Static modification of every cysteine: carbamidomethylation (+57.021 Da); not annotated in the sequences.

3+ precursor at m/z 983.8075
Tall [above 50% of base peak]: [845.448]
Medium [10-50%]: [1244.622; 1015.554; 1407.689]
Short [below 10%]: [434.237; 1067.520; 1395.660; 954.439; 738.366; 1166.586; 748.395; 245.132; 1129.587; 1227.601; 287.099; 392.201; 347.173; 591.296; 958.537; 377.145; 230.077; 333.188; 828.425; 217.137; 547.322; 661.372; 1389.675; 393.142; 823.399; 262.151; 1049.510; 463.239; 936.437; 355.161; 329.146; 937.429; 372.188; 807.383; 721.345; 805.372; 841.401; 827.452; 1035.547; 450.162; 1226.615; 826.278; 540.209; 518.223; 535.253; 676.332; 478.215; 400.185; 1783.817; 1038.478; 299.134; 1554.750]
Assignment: LMFAQFSELVNDFYN[Deamidated]NGLPSNLTASR
Chance of being right: 0.80
Next best: LMFAQFSELVNDFYNN[Deamidated]GLPSNLTASR, probability 0.20
Positional isomers that this scan does not fully resolve.
Interpreted peaks for the first candidate:
- a2, 217.137
- int. ND, 230.077
- b2, 245.132
- y2, 262.151
- int. N[Deamidated]NG, 287.099
- int. PSN, 299.134
- int. VND, 329.146
- y3, 333.188
- int. FAQ, 347.173
- int. NDF, 377.145
- b3, 392.201
- int. YN[Deamidated]N, 393.142
- int. N[Deamidated]NGL, 400.185
- y4, 434.237
- int. YN[Deamidated]NG, 450.162
- b4, 463.239
- int. MFAQ, 478.215
- int. NDFY, 540.209
- y5, 547.322
- b5, 591.296
- b6-17, 721.345
- b6, 738.366
- y7, 748.395
- b7-18, 807.383
- y8-17, 828.425
- y8, 845.448
- b8-18, 936.437
- b8, 954.439
- y9, 958.537
- y10, 1015.554
- b9-18, 1049.510
- b9, 1067.520
- y11, 1129.587
- b10, 1166.586
- y12-18, 1226.615
- y12-17, 1227.601
- y12, 1244.622
- y13-18, 1389.675
- b12, 1395.660
- y13, 1407.689
- y14, 1554.750
- y16, 1783.817

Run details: Source species: Arabidopsis thaliana. The sample: strain: Col-0; material: root; treatment: biotin 150 µM, 1 h; extract: streptavidin pull-down of biotinylated proteins. The digest was prepared with trypsin. For these measurements the instrument was Q Exactive HF. These are deconvoluted peaks, so an ion of higher charge, the precursor included, can appear at its 1+ m/z.